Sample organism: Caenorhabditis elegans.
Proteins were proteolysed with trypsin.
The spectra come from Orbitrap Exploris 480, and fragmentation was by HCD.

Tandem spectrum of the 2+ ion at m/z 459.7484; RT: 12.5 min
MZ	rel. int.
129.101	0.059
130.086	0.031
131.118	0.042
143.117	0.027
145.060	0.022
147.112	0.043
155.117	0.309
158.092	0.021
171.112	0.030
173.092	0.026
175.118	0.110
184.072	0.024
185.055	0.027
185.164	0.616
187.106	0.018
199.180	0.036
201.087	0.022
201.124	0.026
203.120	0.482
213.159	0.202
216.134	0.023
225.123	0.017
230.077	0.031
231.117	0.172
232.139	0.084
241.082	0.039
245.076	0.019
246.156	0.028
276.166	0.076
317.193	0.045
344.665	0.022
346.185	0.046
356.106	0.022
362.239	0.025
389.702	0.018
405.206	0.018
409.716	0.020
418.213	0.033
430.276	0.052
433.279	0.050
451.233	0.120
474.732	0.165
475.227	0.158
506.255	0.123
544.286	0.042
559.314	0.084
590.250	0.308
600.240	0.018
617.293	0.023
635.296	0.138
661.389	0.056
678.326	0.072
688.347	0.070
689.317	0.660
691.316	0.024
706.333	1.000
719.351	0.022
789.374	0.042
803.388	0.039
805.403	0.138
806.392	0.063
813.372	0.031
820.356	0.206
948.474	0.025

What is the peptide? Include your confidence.
LVAETETR
Match probability: 0.99

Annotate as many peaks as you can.
y1 175.12; y2 276.17; y3 405.21; y4 506.26; y5 635.30; y6 706.33; y7 805.40; b2 213.16; y1-NH3 158.09; y6-H2O++ 344.67; a2 185.16; p-NH3++ 451.23; int VA-CO 143.12; int VA 171.11; int AE-CO 173.09; int AE 201.09

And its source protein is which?
BSD domain-containing protein (gtf-2h1, O44499), residues 349 to 356.

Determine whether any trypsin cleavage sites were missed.
None.

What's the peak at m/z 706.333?
What appears at m/z 706.333 is y6, namely the last 6 residues (AETETR), charge 1+.

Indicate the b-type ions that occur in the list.
b2.